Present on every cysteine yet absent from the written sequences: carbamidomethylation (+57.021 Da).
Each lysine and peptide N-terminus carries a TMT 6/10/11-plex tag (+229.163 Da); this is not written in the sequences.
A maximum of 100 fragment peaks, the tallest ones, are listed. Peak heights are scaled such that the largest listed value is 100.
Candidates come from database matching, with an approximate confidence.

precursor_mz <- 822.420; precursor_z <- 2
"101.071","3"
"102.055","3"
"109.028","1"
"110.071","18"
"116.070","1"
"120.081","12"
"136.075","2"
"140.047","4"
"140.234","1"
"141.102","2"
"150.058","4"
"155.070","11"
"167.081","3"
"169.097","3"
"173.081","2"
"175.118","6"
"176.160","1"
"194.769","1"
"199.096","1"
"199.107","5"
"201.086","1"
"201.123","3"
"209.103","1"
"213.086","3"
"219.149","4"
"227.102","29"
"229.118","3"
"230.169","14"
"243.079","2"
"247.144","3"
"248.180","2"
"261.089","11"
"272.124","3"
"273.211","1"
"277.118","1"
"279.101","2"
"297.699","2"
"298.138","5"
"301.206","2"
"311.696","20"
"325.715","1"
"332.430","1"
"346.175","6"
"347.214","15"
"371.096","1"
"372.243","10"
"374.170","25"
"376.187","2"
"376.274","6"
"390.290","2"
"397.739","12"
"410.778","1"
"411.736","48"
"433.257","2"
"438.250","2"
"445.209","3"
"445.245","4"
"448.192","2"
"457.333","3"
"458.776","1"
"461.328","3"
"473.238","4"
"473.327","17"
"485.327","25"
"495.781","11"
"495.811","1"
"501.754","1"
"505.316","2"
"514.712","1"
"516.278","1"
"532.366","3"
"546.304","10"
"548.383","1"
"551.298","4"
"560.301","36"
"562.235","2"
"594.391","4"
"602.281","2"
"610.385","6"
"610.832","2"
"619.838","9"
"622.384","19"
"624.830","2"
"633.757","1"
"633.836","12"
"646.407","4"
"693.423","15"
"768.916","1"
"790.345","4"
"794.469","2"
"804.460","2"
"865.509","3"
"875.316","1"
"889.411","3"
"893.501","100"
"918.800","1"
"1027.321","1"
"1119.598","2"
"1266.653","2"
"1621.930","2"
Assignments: y1 = 150.058, y2 = 279.101, b1 = 301.206, b2 = 372.243, b3 = 485.327, b4 = 622.384, b5 = 693.423, b6²⁺ = 411.736, b7 = 893.501, b8²⁺ = 495.781, b9 = 1119.598, b9²⁺ = 560.301, b10 = 1266.653, b10²⁺ = 633.836, y2-H2O = 261.089, b6-H2O = 804.460, b7-H2O²⁺ = 438.250, b9-H2O²⁺ = 551.298, b10-H2O²⁺ = 624.830, a1 = 273.211, a3 = 457.333, a4 = 594.391, a7 = 865.509, internal-AP-CO = 141.102, internal-AP = 169.097, internal-PE-CO = 199.107, internal-AE = 201.086, internal-VE-CO = 201.123, internal-HA = 209.103, internal-FV-CO = 219.149, internal-PE = 227.102, internal-VE = 229.118, internal-FV = 247.144, internal-AEA = 272.124, internal-EF = 277.118, internal-EAP = 298.138, internal-PEF = 374.170, internal-EFV = 376.187, internal-APEF = 445.209, internal-PEFV = 473.238, internal-PEFVE = 602.281, imm E = 102.055, imm H = 110.071, imm F = 120.081, cleaved tag = 230.169
ID: AAIHAEAPEFVEM
Certainty: firm
Modifications: only the fixed ones
Molecular formula: C71[13C]4H115N16[15N]O22S
Intensity explained: 70%
Cleavages seen: 12 of 12
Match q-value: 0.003
Source protein: ATP synthase subunit beta (NEMVEDRAFT_v1g230667, A7SPP0)
Residues: 52-64
Taxon: Nematostella vectensis
Residues the ladder does not order: none

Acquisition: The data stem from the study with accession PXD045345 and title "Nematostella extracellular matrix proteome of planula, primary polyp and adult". The sample material stems from Nematostella vectensis. Digestion: trypsin. Source instrument: Q Exactive.